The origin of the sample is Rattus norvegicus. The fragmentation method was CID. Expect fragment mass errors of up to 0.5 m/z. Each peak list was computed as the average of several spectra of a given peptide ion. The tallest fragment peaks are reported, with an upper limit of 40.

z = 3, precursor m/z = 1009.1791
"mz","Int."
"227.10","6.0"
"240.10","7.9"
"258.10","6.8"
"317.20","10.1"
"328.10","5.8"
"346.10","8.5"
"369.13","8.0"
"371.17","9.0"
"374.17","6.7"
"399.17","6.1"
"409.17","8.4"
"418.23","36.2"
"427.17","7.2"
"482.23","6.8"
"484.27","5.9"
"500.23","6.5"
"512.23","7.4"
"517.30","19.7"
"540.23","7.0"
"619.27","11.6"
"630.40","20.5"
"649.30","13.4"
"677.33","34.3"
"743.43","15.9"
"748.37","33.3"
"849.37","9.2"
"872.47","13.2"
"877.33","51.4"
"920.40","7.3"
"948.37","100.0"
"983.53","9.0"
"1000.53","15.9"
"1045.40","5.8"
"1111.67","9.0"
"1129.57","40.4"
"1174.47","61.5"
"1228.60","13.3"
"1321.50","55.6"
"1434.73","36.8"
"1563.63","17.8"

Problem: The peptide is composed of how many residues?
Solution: The peptide has 27 residues.

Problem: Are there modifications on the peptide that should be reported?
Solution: Reportable modification: yes; cyclisation to pyroglutamate on Q1 and oxidation on M15.

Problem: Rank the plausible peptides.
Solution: Q(pyro)FAPIHAEAPEFIEM(ox)SVEQEILVTGIK
Chance of being right: 0.99
Alternative assignments: nothing close

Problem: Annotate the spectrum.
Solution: 317.20: y(3)+, 399.17: a(4)+, 409.17: b(4)-H2O+, 418.23: y(4)+, 427.17: b(4)+, 500.23: y(5)-NH3+, 512.23: a(5)+, 517.30: y(5)+, 540.23: b(5)+, 630.40: y(6)+, 649.30: a(6)+, 677.33: b(6)+, 743.43: y(7)+, 748.37: b(7)+, 849.37: a(8)+, 872.47: y(8)+, 877.33: b(8)+, 920.40: a(9)+, 948.37: b(9)+, 983.53: y(9)-NH3+, 1000.53: y(9)+, 1045.40: b(10)+, 1111.67: y(10)-H2O+, 1129.57: y(10)+, 1174.47: b(11)+, 1228.60: y(11)+, 1321.50: b(12)+, 1434.73: b(13)+, 1563.63: b(14)+

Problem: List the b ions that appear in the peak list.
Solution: b4, b5, b6, b7, b8, b9, b10, b11, b12, b13 and b14.